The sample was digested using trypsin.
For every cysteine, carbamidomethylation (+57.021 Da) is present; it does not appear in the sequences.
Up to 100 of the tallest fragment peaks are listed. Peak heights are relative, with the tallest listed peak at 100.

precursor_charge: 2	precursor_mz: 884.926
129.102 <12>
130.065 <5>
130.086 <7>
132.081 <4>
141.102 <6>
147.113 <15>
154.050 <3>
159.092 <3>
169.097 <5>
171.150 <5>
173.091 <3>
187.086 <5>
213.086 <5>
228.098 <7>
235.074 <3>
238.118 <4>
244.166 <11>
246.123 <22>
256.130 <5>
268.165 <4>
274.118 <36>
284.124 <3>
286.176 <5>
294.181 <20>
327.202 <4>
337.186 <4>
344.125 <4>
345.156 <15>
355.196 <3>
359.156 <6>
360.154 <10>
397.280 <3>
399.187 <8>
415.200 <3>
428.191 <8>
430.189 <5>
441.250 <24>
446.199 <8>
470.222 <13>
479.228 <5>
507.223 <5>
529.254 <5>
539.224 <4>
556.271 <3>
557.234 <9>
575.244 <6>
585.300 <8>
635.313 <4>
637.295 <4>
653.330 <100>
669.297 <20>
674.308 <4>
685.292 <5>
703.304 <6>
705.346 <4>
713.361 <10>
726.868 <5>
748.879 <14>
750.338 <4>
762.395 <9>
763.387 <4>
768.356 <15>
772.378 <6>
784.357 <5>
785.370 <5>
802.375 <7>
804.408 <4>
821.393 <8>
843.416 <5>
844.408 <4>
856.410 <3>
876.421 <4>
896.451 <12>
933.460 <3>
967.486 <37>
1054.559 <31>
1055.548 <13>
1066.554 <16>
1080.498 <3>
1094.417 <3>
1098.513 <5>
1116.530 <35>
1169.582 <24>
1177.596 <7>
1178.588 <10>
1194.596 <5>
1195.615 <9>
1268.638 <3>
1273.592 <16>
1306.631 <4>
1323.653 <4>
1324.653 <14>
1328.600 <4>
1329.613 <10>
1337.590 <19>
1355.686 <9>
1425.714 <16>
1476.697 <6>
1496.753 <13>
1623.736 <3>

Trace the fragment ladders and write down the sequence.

Precursor m/z = 884.926, charge = 2+, neutral mass = 1767.837 Da.

y ladder as read from the C-terminus, with water plus a proton (19.018) as the base:
y1 147.113: +128.095 = K
y2 294.181: +147.068 = F
y3 441.250: +147.069 = F
y4 556.271: +115.021 = D
y5 653.330: +97.059 = P
y6 768.356: +115.026 = D
y7 896.451: +128.095 = K
y8 967.486: +71.035 = A
y9 1066.554: +99.068 = V
y11 1323.653: +257.099 = perhaps A + W, or C(+57.02) + P, or E + Q (order unknown)
Intact peptide (MH+) less the final y ion: 445.19 = a stretch that the mass alone does not identify

b ions read from the N-terminal end; the starting point is a proton (1.007):
b2 274.118: +273.111 = perhaps C(+57.02) + L/I, or S + W (order unknown)
b3 345.156: +71.038 = A
b4 446.199: +101.043 = T
b5 575.244: +129.045 = E
b6 703.304: +128.060 = Q
b7 802.375: +99.071 = V
b? 1116.530: +314.155 = perhaps K + W, or Q + W (order unknown)
b? 1328.600: +212.070 = perhaps D + P (order unknown)
The gap from the last b ion to the whole peptide (MH+, less water) is 422.23, which corresponds to a stretch that the mass alone does not identify

Putting the steps together: {273.111}ATEQVAKDPDFFK. This is not a full sequence.

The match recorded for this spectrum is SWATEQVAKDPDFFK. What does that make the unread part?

273.111: SW, 273.111 by calculation
Its calculated mass is 1767.847 Da, and the precursor gives 1767.837.

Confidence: 90%
Labelled peaks: 147.113 (y(1)), 294.181 (y(2)), 441.250 (y(3)), 556.271 (y(4)), 653.330 (y(5)), 768.356 (y(6)), 896.451 (y(7)), 967.486 (y(8)), 1066.554 (y(9)), 1323.653 (y(11)), 274.118 (b(2)), 345.156 (b(3)), 446.199 (b(4)), 575.244 (b(5)), 703.304 (b(6)), 802.375 (b(7)), 1116.530 (b(10)), 1328.600 (b(12)), 129.102 (y(1)-18), 130.086 (y(1)-17), 635.313 (y(5)-18), 750.338 (y(6)-18), 1177.596 (y(10)-17), 1306.631 (y(11)-17), 428.191 (b(4)-18), 557.234 (b(5)-18), 685.292 (b(6)-18), 784.357 (b(7)-18), 1098.513 (b(10)-18), 246.123 (a(2)), 876.421 (precursor-17(2+)), 173.091 (internal-AT), 213.086 (internal-DP), 359.156 (internal-TEQ), 360.154 (internal-PDF), 507.223 (internal-PDFF), 159.092 (Imm-W)
Probably co-isolated: VVSM(ox)PCM(ox)EVFDAQPK (2+, m/z 885.40): 244.166 (y(2)), 286.176 (b(3)), 933.460 (y(8)), 1080.498 (y(9)), 1337.590 (y(11))